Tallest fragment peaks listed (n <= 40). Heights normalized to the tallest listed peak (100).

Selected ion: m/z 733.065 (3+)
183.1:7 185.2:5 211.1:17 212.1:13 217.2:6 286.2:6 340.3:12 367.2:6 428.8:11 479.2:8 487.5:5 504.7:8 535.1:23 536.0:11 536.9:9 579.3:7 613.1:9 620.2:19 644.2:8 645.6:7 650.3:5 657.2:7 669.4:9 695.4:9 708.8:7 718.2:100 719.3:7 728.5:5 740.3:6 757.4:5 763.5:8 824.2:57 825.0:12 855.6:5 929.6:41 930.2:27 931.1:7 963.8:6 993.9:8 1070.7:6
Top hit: LPEPNPDPLGVPDAILMRPR
Posterior probability: 90%
Competing matches: none
Formula: C98H161N27O28S; Theoretical neutral mass: 2196.1725 Da; Bonds covered: 10 of 19; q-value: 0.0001; Protein match: Anthranilate synthase component 1 (trpE, A0AAX3WET3); Measured neutral mass: 2196.173 Da
Annotation: 183.1 (a2+), 211.1 (b2+), 340.3 (b3+), 428.8 (y7++), 479.2 (y13+++), 535.1 (y9++), 613.1 (y11++), 620.2 (y17+++), 669.4 (y12++), 695.4 (y19+++), 718.2 (y13++), 824.2 (y15++), 929.6 (y17++), 963.8 (b18++)

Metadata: Organism(s): Methylorubrum extorquens PA1. Recorded for this sample: strain: PA1; material: bacterial cells. The proteins had been digested by trypsin. Setup: Orbitrap Fusion, HCD. Expect fragment mass errors of up to 0.5 m/z.